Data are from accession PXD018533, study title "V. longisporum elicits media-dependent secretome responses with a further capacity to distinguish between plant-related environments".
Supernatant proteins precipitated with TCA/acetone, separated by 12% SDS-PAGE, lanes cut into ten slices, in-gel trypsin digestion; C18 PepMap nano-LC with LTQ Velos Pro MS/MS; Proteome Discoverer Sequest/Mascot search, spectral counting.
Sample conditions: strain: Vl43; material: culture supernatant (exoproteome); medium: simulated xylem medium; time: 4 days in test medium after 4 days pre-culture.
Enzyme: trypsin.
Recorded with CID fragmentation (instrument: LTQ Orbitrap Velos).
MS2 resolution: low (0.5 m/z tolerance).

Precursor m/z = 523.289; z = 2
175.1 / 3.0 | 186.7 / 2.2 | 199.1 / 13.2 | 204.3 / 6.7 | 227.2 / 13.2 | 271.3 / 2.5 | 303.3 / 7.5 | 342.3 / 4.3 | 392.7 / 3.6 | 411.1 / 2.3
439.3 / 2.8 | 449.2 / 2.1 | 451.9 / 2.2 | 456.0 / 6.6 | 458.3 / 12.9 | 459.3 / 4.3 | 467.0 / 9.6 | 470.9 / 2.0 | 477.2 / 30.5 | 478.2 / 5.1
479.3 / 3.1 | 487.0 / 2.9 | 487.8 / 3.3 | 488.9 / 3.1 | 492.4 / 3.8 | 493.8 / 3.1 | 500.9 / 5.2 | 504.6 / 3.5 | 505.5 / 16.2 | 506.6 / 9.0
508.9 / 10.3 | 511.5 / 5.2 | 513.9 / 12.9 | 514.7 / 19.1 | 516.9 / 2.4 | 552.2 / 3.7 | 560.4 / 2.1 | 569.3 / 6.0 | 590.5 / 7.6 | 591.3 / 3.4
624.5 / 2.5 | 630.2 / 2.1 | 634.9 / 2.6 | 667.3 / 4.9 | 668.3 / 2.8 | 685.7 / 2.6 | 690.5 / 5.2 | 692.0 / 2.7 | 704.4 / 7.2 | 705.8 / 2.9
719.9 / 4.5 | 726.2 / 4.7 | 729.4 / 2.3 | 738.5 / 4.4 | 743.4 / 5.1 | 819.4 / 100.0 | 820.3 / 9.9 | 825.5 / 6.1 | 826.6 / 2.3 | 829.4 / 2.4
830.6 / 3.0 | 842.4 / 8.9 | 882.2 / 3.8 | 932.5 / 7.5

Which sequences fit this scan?
LLDNLC(+71.04)VGK
Confidence in the match: fairly confident

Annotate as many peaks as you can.
204.3  y2
303.3  y3
477.2  y4
590.5  y5
704.4  y6
819.4  y7
932.5  y8
467.0  y8(2+)
227.2  b2
342.3  b3
569.3  b5
743.4  b6
842.4  b7
439.3  b4-17
552.2  b5-17
825.5  b7-17
199.1  a2
478.2  y4 13C
591.3  y5 13C
820.3  y7 13C
826.6  b7-17 13C

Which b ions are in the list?
b2, b3, b5, b6 and b7.

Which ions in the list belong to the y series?
y2, y3, y4, y5, y6, y7 and y8.